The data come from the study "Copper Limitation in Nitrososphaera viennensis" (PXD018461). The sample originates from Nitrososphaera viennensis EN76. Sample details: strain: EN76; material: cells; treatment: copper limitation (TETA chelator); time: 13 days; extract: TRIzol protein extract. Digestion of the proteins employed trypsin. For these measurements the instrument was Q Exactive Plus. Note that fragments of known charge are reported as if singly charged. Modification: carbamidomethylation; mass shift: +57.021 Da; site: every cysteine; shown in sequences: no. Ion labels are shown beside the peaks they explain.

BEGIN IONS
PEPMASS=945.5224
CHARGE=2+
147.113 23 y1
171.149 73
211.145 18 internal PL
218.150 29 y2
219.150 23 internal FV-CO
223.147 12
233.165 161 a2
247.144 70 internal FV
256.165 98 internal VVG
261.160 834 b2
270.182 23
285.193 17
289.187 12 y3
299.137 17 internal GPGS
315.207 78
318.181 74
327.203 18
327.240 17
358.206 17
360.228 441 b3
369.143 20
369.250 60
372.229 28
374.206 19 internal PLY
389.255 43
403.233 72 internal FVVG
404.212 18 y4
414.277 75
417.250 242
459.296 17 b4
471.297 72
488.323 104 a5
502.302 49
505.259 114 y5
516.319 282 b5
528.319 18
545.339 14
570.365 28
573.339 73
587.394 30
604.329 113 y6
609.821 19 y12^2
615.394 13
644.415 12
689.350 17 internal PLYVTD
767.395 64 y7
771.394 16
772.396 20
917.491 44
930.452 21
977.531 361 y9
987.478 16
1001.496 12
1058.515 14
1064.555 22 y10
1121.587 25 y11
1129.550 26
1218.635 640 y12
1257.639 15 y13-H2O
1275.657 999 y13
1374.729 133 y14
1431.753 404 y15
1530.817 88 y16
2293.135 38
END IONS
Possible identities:
1. LFVVGVGPGSPLYVTDAAK: 0.99
Mods: none
Molecular formula: C89H140N20O25
Theoretical neutral mass: 1889.0299 Da
Mass error: +0.2 ppm
Intensity explained: 80%
Bonds covered: 16 of 18
Species: Nitrososphaera viennensis
Observed mass: 1889.030 Da
Stretches of unproven order: L1-F2, P11-L12